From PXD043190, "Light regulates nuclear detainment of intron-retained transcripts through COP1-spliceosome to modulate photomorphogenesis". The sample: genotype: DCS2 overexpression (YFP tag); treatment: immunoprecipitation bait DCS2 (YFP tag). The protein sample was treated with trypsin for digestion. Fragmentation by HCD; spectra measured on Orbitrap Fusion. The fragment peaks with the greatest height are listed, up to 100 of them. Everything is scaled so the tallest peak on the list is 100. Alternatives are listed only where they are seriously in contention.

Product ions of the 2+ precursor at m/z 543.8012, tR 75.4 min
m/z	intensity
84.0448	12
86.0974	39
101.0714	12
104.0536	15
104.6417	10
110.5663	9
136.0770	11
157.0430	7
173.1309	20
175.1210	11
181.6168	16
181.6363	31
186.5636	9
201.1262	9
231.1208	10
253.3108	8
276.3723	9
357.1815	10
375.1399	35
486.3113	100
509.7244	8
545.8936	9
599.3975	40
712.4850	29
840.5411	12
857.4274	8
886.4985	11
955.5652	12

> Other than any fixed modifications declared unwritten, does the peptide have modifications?
No modification to report.

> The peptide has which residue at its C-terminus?
Arginine, R.

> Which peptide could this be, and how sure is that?
  MDQLIPTIR (0.99)

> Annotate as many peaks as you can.
y4 at 486.3113; y5 at 599.3975; imm. L/I at 86.0974; b3 at 375.1399; y6 at 712.4850; imm. M at 104.0536; imm. Q-NH3 at 84.0448; y7 at 840.5411; y8 at 955.5652; imm. Q at 101.0714; y1 at 175.1210; internal DQL at 357.1815

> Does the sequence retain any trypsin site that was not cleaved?
The peptide contains none.

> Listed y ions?
y1, y4, y5, y6, y7 and y8.

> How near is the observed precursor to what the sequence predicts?
The error is -2.3 ppm, given a calculated m/z of 543.8024.